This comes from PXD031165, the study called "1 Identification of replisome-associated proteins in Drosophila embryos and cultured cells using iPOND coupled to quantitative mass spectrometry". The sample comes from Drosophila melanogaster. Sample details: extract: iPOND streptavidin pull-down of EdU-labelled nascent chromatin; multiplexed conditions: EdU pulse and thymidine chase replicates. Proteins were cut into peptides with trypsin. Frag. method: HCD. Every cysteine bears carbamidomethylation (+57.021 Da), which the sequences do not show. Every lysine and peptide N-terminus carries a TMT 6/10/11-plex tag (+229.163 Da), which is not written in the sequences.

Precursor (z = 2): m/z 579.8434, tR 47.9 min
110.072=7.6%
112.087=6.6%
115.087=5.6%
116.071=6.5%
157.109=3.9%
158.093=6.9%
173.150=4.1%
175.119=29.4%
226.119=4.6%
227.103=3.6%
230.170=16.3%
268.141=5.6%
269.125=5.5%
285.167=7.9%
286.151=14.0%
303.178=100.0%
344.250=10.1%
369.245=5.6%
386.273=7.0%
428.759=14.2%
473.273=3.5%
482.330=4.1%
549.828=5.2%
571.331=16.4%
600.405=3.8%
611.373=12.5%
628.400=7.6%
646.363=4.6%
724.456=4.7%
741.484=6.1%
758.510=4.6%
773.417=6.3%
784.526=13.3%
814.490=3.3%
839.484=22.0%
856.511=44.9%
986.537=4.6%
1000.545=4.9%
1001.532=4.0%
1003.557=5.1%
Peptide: RLELDQR
How sure: fairly confident, 95%
Modified residues: only the fixed ones; Theoretical neutral mass: 1157.6720 Da; Mass error: +0.2 ppm; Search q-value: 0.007; Neutral mass: 1157.672 Da; Residues whose order the peaks leave open: L2-E3
Peaks accounted for: y1 +R (175.119), y2 +Q (303.178), y6 (773.417), b1 +R (386.273), b3 +LE (628.400), b4 +L (741.484), b5 +D (856.511), b5(2+) (428.759), y1-H2O (157.109), y1-NH3 (158.093), y2-H2O (285.167), y2-NH3 (286.151), b2-NH3 (482.330), b3-NH3 (611.373), b4-NH3 (724.456), b5-NH3 (839.484), a3 (600.405), parent-NH3(2+) (571.331), immonium R-NH3 (112.087), intact tag (230.170)